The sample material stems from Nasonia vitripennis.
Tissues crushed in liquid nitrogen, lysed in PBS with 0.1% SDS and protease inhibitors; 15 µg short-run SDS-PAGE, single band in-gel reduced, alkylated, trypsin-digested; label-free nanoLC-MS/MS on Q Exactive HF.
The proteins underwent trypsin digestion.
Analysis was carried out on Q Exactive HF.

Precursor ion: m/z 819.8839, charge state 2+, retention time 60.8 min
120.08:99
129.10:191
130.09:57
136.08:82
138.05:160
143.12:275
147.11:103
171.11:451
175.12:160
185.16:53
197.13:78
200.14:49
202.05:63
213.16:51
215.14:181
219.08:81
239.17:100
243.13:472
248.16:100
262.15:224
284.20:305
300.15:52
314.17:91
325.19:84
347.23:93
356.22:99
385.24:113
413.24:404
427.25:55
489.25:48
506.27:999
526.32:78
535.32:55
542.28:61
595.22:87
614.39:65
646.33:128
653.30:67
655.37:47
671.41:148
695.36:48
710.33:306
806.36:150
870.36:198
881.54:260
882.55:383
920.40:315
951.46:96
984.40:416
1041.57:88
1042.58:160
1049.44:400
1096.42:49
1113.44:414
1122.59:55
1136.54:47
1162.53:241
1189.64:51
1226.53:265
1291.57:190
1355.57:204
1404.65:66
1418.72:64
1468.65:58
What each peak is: {"175.12": "y1", "262.15": "y2", "506.27": "y4", "653.30": "y5", "710.33": "y6", "870.36": "y7", "984.40": "y8", "1113.44": "y9", "1226.53": "y10", "1355.57": "y11", "1468.65": "y12", "171.11": "b2", "284.20": "b3", "413.24": "b4", "526.32": "b5", "655.37": "b6", "489.25": "y4-NH3", "646.33": "y6-CH4SO", "806.36": "y7-CH4SO", "920.40": "y8-CH4SO", "1049.44": "y9-CH4SO", "1096.42": "y9-NH3", "1162.53": "y10-CH4SO", "1291.57": "y11-CH4SO", "1404.65": "y12-CH4SO", "143.12": "a2", "385.24": "a4", "185.16": "int VI-CO", "213.16": "int VI", "215.14": "int IE-CO", "243.13": "int IE", "356.22": "int IEL", "120.08": "immonium F"}
Sequence: AVIELENC(cam)GM(ox)PFSR, probability 99%
Elemental formula: C69H111N19O23S2
Calculated monoisotopic mass: 1637.7542 Da
Share of listed intensity explained: 71%
Bond coverage: 11 of 13
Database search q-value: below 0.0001
Organism: Nasonia vitripennis
Precursor neutral mass: 1637.753 Da
Order not shown by the fragments: A1-V2, P11-F12
Probably co-isolated: AM(ox)DNFC(cam)PLGPAVVTK [z=2] - y1 147.11, b2 219.08, y2 248.16, y3 347.23, b5 595.22, y6 614.39, y7 671.41, y9 881.54, y10 1041.57